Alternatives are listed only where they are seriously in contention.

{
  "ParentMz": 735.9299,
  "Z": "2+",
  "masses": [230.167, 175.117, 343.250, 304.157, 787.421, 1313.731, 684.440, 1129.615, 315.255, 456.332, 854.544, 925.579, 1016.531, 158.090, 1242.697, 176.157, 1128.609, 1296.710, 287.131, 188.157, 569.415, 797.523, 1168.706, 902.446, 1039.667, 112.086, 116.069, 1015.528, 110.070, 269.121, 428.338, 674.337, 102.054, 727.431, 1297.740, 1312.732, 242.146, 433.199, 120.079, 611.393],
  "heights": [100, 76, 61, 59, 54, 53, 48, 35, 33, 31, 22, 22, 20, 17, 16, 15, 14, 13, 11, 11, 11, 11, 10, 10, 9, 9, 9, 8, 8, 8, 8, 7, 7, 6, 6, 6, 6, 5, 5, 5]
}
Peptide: (tmt)-LLLDLGALEER
Assignment confidence: 90%
Molecular formula: C63[13C]4H116N15[15N]O20; Theoretical neutral mass: 1469.8656 Da; Explained intensity: 73%; Bonds covered: 10 of 10; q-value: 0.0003; Source protein: RNA helicase (NEMVEDRAFT_v1g189778, A7SGZ9); Species: Nematostella vectensis
Fragment annotation:
m/z 102.05: imm. E
m/z 112.09: imm. R-NH3
m/z 158.09: y1-NH3
m/z 175.12: y1
m/z 230.17: whole tag
m/z 242.15: internal LGA
m/z 287.13: y2-NH3
m/z 304.16: y2
m/z 315.26: a1
m/z 343.25: b1
m/z 428.34: a2
m/z 433.20: y3
m/z 456.33: b2
m/z 569.42: b3
m/z 674.34: y6
m/z 684.44: b4
m/z 787.42: y7
m/z 797.52: b5
m/z 854.54: b6
m/z 902.45: y8
m/z 925.58: b7
m/z 1015.53: y9
m/z 1128.61: y10

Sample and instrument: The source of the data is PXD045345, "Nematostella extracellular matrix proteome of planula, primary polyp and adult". In terms of species, the sample is from Nematostella vectensis. Experimental condition: material: decellularized mesoglea (extracellular matrix). The protease here was trypsin. The instrument was Q Exactive.